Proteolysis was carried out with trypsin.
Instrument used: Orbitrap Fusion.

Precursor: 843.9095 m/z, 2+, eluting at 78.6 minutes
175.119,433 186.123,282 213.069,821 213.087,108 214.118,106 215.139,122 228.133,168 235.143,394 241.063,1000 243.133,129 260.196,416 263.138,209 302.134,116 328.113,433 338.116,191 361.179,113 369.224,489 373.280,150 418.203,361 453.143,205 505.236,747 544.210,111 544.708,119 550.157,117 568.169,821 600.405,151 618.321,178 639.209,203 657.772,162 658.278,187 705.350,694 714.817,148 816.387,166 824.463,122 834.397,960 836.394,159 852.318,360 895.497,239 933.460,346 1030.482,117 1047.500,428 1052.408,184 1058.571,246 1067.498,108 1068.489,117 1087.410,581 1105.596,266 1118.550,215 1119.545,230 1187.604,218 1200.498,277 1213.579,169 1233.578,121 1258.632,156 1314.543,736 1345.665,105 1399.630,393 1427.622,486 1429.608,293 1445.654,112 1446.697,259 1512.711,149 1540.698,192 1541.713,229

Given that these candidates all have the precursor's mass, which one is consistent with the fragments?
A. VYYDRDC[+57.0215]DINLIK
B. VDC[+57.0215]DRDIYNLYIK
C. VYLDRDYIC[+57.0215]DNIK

It is A, VYYDRDC[+57.0215]DINLIK. How many b and y ions match? 11 for A, 3 for B and 4 for C.

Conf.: 0.99
Fragment annotation:
m/z 260.196: y2
m/z 373.280: y3
m/z 600.405: y5
m/z 263.138: b2
m/z 1087.410: b8
m/z 544.210: b8(2+)
m/z 1200.498: b9
m/z 1314.543: b10
m/z 657.772: b10(2+)
m/z 1427.622: b11
m/z 1540.698: b12
m/z 235.143: a2
m/z 1399.630: a11
m/z 1512.711: a12
m/z 544.708: b8(2+) iso1
m/z 658.278: b10(2+) iso1
m/z 1541.713: b12 iso1